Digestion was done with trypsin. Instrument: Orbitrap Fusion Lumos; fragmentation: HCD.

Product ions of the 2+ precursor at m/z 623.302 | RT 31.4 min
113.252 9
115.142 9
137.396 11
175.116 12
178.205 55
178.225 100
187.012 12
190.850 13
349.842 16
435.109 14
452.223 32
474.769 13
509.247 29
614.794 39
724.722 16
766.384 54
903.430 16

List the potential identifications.
#1 DLNHGK[+114.0429]YER (confident)

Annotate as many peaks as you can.
766.384 -> y5 | 614.794 -> p-17^2 | 452.223 -> y6^2 | 509.247 -> y7^2 | 903.430 -> y6 | 175.116 -> y1

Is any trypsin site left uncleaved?
No missed cleavages.

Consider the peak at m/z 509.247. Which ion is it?
What appears at m/z 509.247 is y7^2, namely the last 7 residues (NHGKYER), charge 2+.